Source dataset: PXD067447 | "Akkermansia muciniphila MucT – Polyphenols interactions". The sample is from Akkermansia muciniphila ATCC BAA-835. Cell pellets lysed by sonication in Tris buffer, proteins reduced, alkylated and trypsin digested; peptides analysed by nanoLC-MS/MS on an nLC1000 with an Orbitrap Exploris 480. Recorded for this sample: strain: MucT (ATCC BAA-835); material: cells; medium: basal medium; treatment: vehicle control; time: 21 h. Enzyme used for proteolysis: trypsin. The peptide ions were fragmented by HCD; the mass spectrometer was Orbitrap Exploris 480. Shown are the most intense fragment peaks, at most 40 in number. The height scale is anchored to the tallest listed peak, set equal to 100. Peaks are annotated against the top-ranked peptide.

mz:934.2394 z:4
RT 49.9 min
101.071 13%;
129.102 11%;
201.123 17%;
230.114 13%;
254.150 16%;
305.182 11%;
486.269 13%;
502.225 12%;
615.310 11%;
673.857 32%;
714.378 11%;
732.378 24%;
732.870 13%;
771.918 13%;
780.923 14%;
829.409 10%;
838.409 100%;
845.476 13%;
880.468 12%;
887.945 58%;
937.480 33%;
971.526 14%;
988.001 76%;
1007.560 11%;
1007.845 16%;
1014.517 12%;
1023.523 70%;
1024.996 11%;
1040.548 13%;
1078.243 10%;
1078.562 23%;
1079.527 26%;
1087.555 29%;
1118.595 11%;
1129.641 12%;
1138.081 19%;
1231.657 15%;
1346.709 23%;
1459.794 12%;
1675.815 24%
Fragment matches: y3 +TGK at 305.182, y12^2+ at 732.378, y14 +PD at 1675.815, y14^2+ at 838.409, y15^2+ +V at 887.945, y16^2+ +V at 937.480, y17^2+ +T at 988.001, y18^2+ +A at 1023.523, y19^2+ +Q at 1087.555, y20^2+ +T at 1138.081, y27^3+ at 1040.548, y28^3+ +L at 1078.243, b5 at 502.225, b6 +L at 615.310, b7 +V at 714.378, b9 +TR at 971.526, b9^2+ at 486.269, b10 +F at 1118.595, b12 +LD at 1346.709, b12^2+ at 673.857, b13 +L at 1459.794, b14^2+ +T at 780.923, b16^2+ +QA at 880.468, y1-H2O at 129.102, y4-NH3^2+ at 201.123, y14-H2O^2+ at 829.409, y18-H2O^2+ at 1014.517, b14-H2O^2+ at 771.918, int. TQ at 230.114, immonium Q at 101.071
Best match: ASSQQLVTRFLDLTQATVVPDWLECDRDKLTGK (high, 99%)
PTMs: none
Molecular formula: C163H265N45O53S
Mass error: +3.7 ppm
Cleavages seen: 15 of 32
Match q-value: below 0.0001
Neutral mass: 3732.928 Da
Residues the ladder does not order: A1-Q5, T8-R9, L11-D12, P20-D21, W22-L30, T31-K33